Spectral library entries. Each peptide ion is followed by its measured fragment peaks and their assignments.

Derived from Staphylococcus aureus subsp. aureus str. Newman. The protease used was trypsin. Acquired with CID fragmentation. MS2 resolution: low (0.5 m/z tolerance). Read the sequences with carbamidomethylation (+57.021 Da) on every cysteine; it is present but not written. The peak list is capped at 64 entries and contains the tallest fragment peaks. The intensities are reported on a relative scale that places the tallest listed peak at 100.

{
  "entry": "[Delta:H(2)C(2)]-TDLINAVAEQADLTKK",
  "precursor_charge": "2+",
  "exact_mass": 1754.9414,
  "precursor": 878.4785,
  "peakList": [[356.25, 21, "b3"], [423.40, 5], [469.16, 10], [489.33, 10, "y4"], [515.38, 5], [583.36, 7, "b5"], [604.45, 5, "y5"], [610.42, 12], [611.46, 5], [628.43, 5], [644.53, 12, "y12^2"], [654.40, 56, "b6"], [657.40, 9, "y6-H2O"], [675.38, 8, "y6"], [700.88, 18, "y13^2"], [701.56, 6], [736.57, 6, "b7-NH3"], [753.43, 15, "b7"], [757.54, 23, "y14^2"], [770.48, 7], [773.02, 7], [786.53, 6, "y7-NH3"], [794.17, 4], [797.45, 7], [803.53, 12, "y7"], [814.83, 5], [815.44, 10], [816.84, 5], [824.59, 9, "b8"], [829.53, 5], [843.22, 22], [847.51, 4], [856.63, 100], [857.56, 5], [860.53, 7], [932.61, 22, "y8"], [940.64, 27], [941.68, 8], [945.56, 9], [953.58, 6, "b9"], [958.71, 9], [985.60, 6, "y9-H2O"], [990.59, 4], [1003.58, 79, "y9"], [1004.69, 12, "y9 isotope"], [1029.61, 34], [1030.67, 6], [1041.81, 4], [1074.60, 6], [1075.45, 9], [1089.59, 5], [1102.72, 46, "y10"], [1110.78, 5], [1128.71, 17], [1129.71, 5], [1152.77, 4, "b11"], [1173.71, 28, "y11"], [1199.89, 7], [1270.85, 9], [1287.77, 56, "y12"], [1288.74, 8, "y12 isotope"], [1313.80, 9], [1314.89, 5], [1400.90, 4, "y13"]]
}
P(correct): 0.90

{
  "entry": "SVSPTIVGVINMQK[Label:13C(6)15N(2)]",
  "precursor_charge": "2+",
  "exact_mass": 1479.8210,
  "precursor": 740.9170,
  "peakList": [[274.17, 4, "b3"], [328.12, 7], [381.16, 5], [399.19, 7, "y7^2"], [409.21, 4], [411.22, 6], [414.29, 5, "y3"], [427.17, 6], [436.35, 3], [498.31, 5], [504.38, 3], [522.31, 4], [527.19, 3], [528.28, 20, "y4"], [540.30, 5], [549.34, 16], [555.65, 4], [567.31, 23, "b6-H2O"], [585.32, 13, "b6"], [595.50, 10, "y11-H2O^2"], [604.31, 88, "y11^2"], [632.62, 4], [638.90, 23, "y12-H2O^2"], [641.41, 22, "y5"], [647.89, 100, "y12^2"], [654.46, 5], [666.40, 25, "b7-H2O"], [670.03, 4], [684.41, 16, "b7"], [705.57, 4], [718.54, 5], [719.50, 4], [722.76, 8], [723.46, 11, "b8-H2O or y6-NH3"], [725.62, 9], [728.72, 3], [731.72, 11, "precursor-H2O^2"], [784.13, 28], [796.63, 10], [797.47, 85, "y7"], [822.46, 11, "b9-H2O"], [831.72, 3], [840.68, 38, "b9"], [841.48, 9, "b9 isotope"], [881.52, 10], [882.62, 7], [887.90, 6], [888.61, 8], [895.57, 9], [896.66, 95, "y8"], [897.66, 30, "y8 isotope"], [935.50, 8, "b10-H2O"], [946.63, 7], [953.61, 6, "b10"], [981.65, 5], [1004.15, 5], [1009.61, 11, "y9"], [1052.67, 3], [1067.68, 3, "b11"], [1110.72, 5, "y10"], [1153.68, 4], [1207.81, 23, "y11"], [1294.85, 14, "y12"], [1326.58, 4]]
}
P(correct): 0.99